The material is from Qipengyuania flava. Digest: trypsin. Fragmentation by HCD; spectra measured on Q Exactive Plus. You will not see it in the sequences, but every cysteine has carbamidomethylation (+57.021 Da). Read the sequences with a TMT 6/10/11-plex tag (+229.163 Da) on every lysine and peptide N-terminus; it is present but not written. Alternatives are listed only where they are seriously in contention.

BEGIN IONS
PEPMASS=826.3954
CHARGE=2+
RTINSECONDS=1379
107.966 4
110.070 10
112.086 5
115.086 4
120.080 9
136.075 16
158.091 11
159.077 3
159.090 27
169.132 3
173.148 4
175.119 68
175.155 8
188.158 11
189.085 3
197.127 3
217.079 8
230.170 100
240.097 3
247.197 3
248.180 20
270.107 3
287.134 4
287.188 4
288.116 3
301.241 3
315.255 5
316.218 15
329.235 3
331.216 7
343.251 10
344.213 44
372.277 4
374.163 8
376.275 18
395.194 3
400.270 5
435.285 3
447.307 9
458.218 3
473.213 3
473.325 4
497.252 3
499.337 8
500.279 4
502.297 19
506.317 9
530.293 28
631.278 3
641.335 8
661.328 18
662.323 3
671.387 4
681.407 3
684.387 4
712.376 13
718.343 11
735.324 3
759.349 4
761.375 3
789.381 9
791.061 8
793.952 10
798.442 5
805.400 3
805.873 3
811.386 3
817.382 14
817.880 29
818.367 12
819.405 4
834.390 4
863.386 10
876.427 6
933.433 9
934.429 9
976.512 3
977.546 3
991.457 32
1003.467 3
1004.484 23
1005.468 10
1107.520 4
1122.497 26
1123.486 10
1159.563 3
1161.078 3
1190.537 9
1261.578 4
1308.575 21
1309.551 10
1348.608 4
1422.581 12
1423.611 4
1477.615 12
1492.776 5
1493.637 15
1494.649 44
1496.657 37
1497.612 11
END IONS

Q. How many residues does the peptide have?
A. Residue count: 13.

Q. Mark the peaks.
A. 175.119 [y1 +R], 863.386 [y8], 934.429 [y9 +A], 991.457 [y10 +G], 1122.497 [y11 +M], 1308.575 [y12 +W], 344.213 [b1 +N], 530.293 [b2 +W], 661.328 [b3 +M], 718.343 [b4 +G], 789.381 [b5 +A], 876.427 [b6 +S], 933.433 [b7 +G], 1004.484 [b8 +A], 1261.578 [b10 +WA], 1348.608 [b11 +S], 158.091 [y1-NH3], 287.134 [y2-NH3], 374.163 [y3-NH3], 631.278 [y5-NH3], 759.349 [y7-NH3], 316.218 [a1], 502.297 [a2], 817.382 [precursor-H2O++], 817.880 [precursor-NH3++], 159.077 [int AS], 189.085 [int SE-CO], 217.079 [int SE], 270.107 [int ASE-H2O], 288.116 [int ASE], 112.086 [Imm-R-NH3], 159.090 [Imm-W], 230.170 [intact tag]

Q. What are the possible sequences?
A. NWMGASGAWASER, probability 0.99

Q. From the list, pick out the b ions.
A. b1, b2, b3, b4, b5, b6, b7, b8, b10 and b11.

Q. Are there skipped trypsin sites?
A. None.

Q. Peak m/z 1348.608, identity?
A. Ion: b11. m/z: 1348.608. Corresponds to the first 11 residues (NWMGASGAWAS), charge 1+.

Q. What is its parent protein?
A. DNA translocase FtsK (D0Y83_04265, A0A5P6N966), residues 63 to 75 (not unique: other genes encoding it, 1).